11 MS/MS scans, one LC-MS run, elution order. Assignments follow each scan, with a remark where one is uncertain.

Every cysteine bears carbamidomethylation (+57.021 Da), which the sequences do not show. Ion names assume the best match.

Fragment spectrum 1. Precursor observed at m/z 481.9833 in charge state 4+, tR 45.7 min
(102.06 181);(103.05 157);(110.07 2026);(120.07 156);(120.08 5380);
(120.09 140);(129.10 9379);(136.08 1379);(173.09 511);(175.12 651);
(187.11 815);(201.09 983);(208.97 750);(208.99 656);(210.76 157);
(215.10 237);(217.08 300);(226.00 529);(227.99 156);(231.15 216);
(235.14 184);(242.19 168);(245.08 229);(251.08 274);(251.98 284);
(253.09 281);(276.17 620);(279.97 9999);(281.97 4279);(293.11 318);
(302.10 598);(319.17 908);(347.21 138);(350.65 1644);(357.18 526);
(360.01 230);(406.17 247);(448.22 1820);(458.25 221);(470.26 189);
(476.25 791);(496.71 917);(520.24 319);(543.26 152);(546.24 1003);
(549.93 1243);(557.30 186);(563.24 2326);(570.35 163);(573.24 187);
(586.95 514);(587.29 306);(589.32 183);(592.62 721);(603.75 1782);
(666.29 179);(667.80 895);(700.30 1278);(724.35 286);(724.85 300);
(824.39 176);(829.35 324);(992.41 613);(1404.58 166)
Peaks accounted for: 120.08 (immonium F); 563.24 (y5); 110.07 (immonium H); 448.22 (y4); 603.75 (y10²⁺); 350.65 (y6²⁺); 136.08 (immonium Y); 700.30 (y6); 549.93 (y14³⁺); 546.24 (y9²⁺); 201.09 (internal AE); 496.71 (y8²⁺); 319.17 (y3); 667.80 (y11²⁺); 187.11 (internal DV-CO); 476.25 (b4); 592.62 (y15³⁺); 175.12 (y1); 276.17 (b2); 992.41 (y8); 173.09 (internal AE-CO); 829.35 (y7); 293.11 (internal YE); 724.85 (y12²⁺ isotope); 217.08 (internal ES); 724.35 (y12²⁺); 253.09 (internal HD); 406.17 (y7-H2O²⁺); 215.10 (internal DV); 245.08 (internal DE); 102.06 (immonium E); 824.39 (y14²⁺); 242.19 (internal IK); 347.21 (b3)
Best match: FKAEIKDVYEHDESGR via the M+2 peak (0.90)
Modifications: none
Calculated mass: 1921.9170 Da

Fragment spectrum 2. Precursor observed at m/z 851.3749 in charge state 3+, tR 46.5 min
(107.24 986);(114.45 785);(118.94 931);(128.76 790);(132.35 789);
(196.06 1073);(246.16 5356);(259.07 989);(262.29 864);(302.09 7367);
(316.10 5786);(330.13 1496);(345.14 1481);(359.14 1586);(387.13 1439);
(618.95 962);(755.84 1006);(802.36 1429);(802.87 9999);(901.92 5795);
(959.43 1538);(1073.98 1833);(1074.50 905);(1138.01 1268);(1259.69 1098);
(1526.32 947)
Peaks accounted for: 901.92 (y17²⁺); 316.10 (b3-H2O); 246.16 (y2); 1073.98 (y20²⁺); 959.43 (y18²⁺); 345.14 (internal TQD); 387.13 (b4-H2O); 1138.01 (y22²⁺); 259.07 (b2-H2O)
Best match: EM(ox)GATQDPASMAANQEGKEEVDAR via the M+1 peak (0.60)

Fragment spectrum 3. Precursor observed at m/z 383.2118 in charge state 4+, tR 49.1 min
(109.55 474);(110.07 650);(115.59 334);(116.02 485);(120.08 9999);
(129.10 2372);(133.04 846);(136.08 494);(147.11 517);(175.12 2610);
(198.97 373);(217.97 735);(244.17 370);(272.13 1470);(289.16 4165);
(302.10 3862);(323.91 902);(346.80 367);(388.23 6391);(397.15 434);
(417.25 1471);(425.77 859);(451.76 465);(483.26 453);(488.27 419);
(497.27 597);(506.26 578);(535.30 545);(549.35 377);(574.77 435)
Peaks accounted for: 120.08 (immonium F); 388.23 (y3); 289.16 (y2); 175.12 (y1); 417.25 (b8²⁺); 272.13 (y2-NH3); 133.04 (immonium C(cam)); 110.07 (immonium H); 497.27 (b9²⁺); 535.30 (y4); 549.35 (b5)
Best match: KIIGHGINCFVNR via the M+2 peak (0.99)
Modifications: only the fixed ones
Calculated mass: 1526.8140 Da
Organism: Arabidopsis thaliana

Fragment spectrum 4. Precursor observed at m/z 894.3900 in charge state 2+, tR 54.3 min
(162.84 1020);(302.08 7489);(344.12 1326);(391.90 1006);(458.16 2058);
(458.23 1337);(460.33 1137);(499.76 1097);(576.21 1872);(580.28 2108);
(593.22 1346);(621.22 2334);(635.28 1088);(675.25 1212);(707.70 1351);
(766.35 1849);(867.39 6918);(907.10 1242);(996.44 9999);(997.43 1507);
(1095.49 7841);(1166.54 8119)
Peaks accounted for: 996.44 (y9); 1166.54 (y11); 1095.49 (y10); 867.39 (y8); 621.22 (b5); 580.28 (y5); 458.16 (b4); 766.35 (y7); 593.22 (a5); 344.12 (b3); 675.25 (b6-NH3)
Best match: DNNNYAVETADNGSFR via the M+1 peak (0.99)
Modifications: none
Calculated mass: 1785.7554 Da

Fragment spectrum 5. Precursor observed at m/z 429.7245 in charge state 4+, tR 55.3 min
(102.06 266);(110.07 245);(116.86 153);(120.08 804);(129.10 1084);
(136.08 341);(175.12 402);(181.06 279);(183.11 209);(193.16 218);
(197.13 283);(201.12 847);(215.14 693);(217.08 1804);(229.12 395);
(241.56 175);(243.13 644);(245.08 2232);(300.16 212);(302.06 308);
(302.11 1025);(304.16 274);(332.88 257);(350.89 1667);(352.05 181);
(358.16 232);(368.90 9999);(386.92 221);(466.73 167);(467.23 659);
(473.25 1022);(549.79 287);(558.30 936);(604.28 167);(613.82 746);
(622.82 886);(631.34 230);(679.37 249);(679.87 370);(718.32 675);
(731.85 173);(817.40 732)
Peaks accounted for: 473.25 (y7²⁺); 558.30 (y9²⁺); 622.82 (y10²⁺); 201.12 (a2); 613.82 (y10-H2O²⁺); 817.40 (y6); 718.32 (y5); 467.23 (y3); 175.12 (y1); 229.12 (b2); 679.87 (y11²⁺ isotope); 136.08 (immonium Y); 549.79 (y9-NH3²⁺); 304.16 (y2); 102.06 (immonium E); 679.37 (y11²⁺); 110.07 (immonium H); 358.16 (b3); 300.16 (internal LEG); 604.28 (y4)
Best match: LDELEGIKVNHYER via the M+1 peak (0.90)
Modifications: none
Calculated mass: 1713.8686 Da

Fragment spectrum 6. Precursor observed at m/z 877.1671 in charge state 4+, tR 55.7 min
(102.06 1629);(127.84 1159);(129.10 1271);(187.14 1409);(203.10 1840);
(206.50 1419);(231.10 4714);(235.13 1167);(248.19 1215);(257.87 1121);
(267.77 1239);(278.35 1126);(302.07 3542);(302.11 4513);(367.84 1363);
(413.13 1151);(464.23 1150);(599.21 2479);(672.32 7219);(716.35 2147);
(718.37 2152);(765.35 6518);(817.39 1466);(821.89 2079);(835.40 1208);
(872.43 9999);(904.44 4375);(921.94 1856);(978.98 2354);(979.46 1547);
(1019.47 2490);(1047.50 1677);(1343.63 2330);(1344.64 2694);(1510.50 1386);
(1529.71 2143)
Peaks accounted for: 872.43 (y17²⁺); 672.32 (y13²⁺); 765.35 (y15²⁺); 231.10 (b2); 904.44 (y9); 1344.64 (y13 isotope); 1019.47 (y10); 978.98 (y19²⁺); 1343.63 (y13); 718.37 (y7); 716.35 (b7); 1529.71 (y15); 821.89 (y16²⁺); 921.94 (b18-H2O²⁺); 203.10 (a2); 1047.50 (b10); 102.06 (immonium E); 129.10 (y1-H2O)
Best match: TENKGSVTTEANGEQNVTLGEPNLDADAEADKGK via the M+3 peak (0.55); alternatively TENKGSVTTEAN(deam)GEQNVTLGEPNLDADAEADKGK via the M+2 peak (0.30)
The 1 Da shift has two readings: isotope or deamidation.

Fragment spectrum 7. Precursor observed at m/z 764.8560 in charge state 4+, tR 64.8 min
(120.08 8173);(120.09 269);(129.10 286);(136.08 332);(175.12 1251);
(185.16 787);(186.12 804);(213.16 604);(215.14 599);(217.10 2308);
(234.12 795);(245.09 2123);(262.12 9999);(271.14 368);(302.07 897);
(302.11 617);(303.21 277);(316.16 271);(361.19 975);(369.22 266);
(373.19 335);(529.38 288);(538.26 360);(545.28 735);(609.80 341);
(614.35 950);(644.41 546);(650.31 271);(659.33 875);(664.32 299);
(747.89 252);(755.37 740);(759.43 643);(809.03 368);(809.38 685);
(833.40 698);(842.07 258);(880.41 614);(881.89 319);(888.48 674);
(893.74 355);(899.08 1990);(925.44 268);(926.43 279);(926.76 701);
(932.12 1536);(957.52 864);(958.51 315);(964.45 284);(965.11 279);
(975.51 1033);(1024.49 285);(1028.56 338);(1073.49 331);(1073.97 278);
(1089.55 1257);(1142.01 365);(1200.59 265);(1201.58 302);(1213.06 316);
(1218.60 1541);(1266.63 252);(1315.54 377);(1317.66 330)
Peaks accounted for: 262.12 (b2); 120.08 (immonium F); 245.09 (b2-NH3); 899.08 (y25³⁺); 1218.60 (y10); 932.12 (y26³⁺); 1089.55 (y9); 175.12 (y1); 975.51 (y8); 361.19 (b3); 659.33 (y11²⁺); 234.12 (a2); 545.28 (y9²⁺); 888.48 (y7); 759.43 (y6); 644.41 (y5); 271.14 (internal NVG); 809.03 (y22³⁺); 1142.01 (y20²⁺); 609.80 (y10²⁺); 1073.49 (y19²⁺); 1317.66 (y11); 1213.06 (y22²⁺); 1201.58 (y10-NH3); 529.38 (y4); 303.21 (y2); 1200.59 (y10-H2O); 842.07 (y23³⁺)
Best match: FNVGNVAAHAENGNNNDVENSEDDIIKR via the M+1 peak (0.70); alternatively FNVGN(deam)VAAHAENGNNNDVENSEDDIIKR (0.15); alternatively FNVGNVAAHAEN(deam)GNNNDVENSEDDIIKR (0.10)
The 1 Da shift has two readings: isotope or deamidation.

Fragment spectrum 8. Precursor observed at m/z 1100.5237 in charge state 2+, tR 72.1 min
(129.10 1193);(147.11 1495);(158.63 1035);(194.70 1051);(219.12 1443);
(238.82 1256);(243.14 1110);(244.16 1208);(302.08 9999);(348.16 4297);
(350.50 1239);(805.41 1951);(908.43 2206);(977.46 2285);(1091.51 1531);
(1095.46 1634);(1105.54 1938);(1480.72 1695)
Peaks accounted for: 348.16 (b3); 977.46 (y10); 805.41 (y8); 1105.54 (y11); 1091.51 (precursor-H2O²⁺); 147.11 (y1); 129.10 (y1-H2O); 243.14 (internal EL)
Best match: FAELSGN(deam)DIFKGDAASSNVEK (0.85)
Modifications: deamidation on N7
Calculated mass: 2199.0332 Da
Error: -0.1 ppm

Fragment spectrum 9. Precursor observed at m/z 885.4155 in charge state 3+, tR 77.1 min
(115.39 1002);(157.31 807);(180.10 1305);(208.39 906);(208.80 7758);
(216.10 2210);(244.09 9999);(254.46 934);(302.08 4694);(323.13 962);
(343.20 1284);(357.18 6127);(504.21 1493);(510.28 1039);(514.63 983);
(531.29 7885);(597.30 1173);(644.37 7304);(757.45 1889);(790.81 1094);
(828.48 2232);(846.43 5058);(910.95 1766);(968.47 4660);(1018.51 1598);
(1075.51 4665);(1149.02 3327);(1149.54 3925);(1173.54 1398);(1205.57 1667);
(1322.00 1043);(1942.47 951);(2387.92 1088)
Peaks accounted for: 244.09 (b2); 531.29 (y5); 644.37 (y6); 357.18 (b3); 846.43 (y15²⁺); 1075.51 (y19²⁺); 968.47 (y17²⁺); 1149.02 (y20²⁺); 828.48 (y8); 216.10 (a2); 757.45 (y7); 910.95 (y16²⁺); 1205.57 (y21²⁺); 504.21 (b4); 343.20 (y3)
Best match: NELM(ox)DVDEPSRCEYAAILSTPAR via the M+1 peak (0.99)
Modifications: oxidation on M4
Calculated mass: 2652.2160 Da

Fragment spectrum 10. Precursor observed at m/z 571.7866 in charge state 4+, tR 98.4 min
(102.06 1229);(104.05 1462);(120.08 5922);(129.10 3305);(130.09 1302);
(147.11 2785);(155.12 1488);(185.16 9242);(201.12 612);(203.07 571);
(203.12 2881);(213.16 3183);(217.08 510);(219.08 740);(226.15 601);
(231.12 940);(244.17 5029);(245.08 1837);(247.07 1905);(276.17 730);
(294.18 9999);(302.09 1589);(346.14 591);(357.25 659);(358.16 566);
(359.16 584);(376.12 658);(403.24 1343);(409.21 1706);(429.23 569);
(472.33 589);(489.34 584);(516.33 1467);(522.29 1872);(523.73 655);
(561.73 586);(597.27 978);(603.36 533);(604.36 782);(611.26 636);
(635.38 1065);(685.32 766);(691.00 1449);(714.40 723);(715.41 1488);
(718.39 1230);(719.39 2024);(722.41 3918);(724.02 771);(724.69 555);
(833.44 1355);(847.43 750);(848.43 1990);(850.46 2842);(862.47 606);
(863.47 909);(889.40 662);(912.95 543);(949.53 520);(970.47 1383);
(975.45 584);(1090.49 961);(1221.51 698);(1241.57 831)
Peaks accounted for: 294.18 (y2); 185.16 (a2); 120.08 (immonium F); 722.41 (y6); 129.10 (y1-H2O); 213.16 (b2); 203.12 (internal VM-CO); 850.46 (y7); 147.11 (y1); 848.43 (y14²⁺); 247.07 (internal MD); 522.29 (y4); 245.08 (internal DE); 409.21 (y3); 104.05 (immonium M); 691.00 (y17³⁺); 970.47 (y16²⁺); 833.44 (y7-NH3); 130.09 (y1-NH3); 102.06 (immonium E); 635.38 (y5); 231.12 (internal VM); 724.02 (y18³⁺); 219.08 (internal MD-CO); 276.17 (y2-H2O); 376.12 (internal MDE); 201.12 (internal SL); 346.14 (internal VMD); 429.23 (internal SLLD); 912.95 (y15²⁺); 949.53 (y8); 217.08 (internal DE-CO)
Best match: IVMDEEKDKDMVQSLLDFK via the M+1 peak (0.99)
Modifications: none
Calculated mass: 2282.1174 Da

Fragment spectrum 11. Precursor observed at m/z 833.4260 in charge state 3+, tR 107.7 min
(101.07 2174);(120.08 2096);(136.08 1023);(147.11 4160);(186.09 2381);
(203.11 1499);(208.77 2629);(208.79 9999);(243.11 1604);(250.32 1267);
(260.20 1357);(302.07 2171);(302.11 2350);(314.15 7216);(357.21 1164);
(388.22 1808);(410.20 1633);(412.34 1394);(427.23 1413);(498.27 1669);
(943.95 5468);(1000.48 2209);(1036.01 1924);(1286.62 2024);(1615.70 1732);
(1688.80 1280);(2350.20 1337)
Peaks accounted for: 314.15 (b3); 943.95 (y17²⁺); 147.11 (y1); 186.09 (b2); 101.07 (immonium Q); 120.08 (immonium F); 1286.62 (y11); 1036.01 (y19²⁺); 498.27 (b5); 410.20 (b4-NH3); 243.11 (internal NQ); 427.23 (b4); 260.20 (y2); 357.21 (internal AITA)
Best match: ANQLAITAVDDVSSFEEKDGFLK via the M+1 peak (0.90)
Modifications: none
Calculated mass: 2496.2384 Da

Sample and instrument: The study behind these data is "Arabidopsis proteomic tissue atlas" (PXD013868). In terms of species, the sample is from Arabidopsis thaliana. The sample was digested using trypsin. Instrument and fragmentation method: Q Exactive HF, HCD.